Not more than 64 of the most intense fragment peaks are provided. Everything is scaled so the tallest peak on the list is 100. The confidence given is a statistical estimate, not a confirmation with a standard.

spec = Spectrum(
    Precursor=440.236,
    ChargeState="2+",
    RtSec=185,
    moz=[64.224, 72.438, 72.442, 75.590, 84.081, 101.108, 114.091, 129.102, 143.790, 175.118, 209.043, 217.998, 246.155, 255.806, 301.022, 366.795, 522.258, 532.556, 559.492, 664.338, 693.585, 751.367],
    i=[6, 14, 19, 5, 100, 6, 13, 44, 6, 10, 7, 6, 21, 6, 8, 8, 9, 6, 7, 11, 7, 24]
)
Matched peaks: y1 175.118; y2 246.155; y6 664.338; y7 751.367; a1 101.108; Imm-K-NH3 84.081
Interpretation: KSAAFEAR (confident, 99%)
Modified residues: none; Molecular formula: C38H62N12O12; Theoretical neutral mass: 878.4610 Da; Protein match: HEAT repeat domain-containing protein (NITMOv2_2409, A0A0K2GD76); Location: 176-183; Protein's organism: Nitrospira moscoviensis; Neutral mass: 878.457 Da

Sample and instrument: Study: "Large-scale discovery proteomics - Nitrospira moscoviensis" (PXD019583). Species: Nitrospira moscoviensis. Sample conditions: run type: fraction series; strain: M-1; genome: NZ_CP011801.1; material: cells; medium: NOB mineral salts medium with nitrite; setting: membrane bioreactor, steady state; extract: soluble protein fraction, high pH reversed-phase fractionated; fraction: high pH fraction 2. The protein sample was treated with trypsin for digestion. The instrument in this experiment was Q Exactive.